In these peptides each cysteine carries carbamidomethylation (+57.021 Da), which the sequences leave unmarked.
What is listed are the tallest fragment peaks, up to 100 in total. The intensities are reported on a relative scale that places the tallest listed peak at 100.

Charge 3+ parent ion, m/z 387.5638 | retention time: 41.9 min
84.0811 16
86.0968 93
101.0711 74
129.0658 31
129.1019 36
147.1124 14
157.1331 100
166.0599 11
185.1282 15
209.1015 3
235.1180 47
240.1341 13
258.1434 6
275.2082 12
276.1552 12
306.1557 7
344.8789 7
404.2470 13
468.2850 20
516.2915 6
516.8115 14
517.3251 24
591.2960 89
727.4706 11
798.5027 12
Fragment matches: y1+ +K 147.1124, y2+ +K 275.2082, y3+ +E 404.2470, y4+ +I 517.3251, y6+ +PL 727.4706, y7+ +A 798.5027, y8++ +H 468.2850, y9++ +P 516.8115, y9+++ 344.8789, b2+ +GA 129.0658, y1-H2O+ 129.1019, a2+ 101.0711, int(HA) 209.1015, int(PH) 235.1180, int(EK-H2O) 240.1341, int(EK) 258.1434, int(APH) 306.1557, int(PHAPL) 516.2915, immonium K-NH3 84.0811, immonium L/I 86.0968
Interpretation: GAPHAPLIEKK, 50%; or GAPHAPLLEKK, 50%
Mass alone cannot separate the I and L versions.

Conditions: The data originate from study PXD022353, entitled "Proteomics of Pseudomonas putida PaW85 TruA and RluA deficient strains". In terms of species, the sample is from Pseudomonas putida KT2440. Sample details: strain: PaW85 (KT2440 isogenic); material: whole cells; genotype: rluA deletion; medium: M9 glucose + casamino acids; time: mid-log phase. Protein cleavage by trypsin. The peptides were measured on LTQ Orbitrap XL.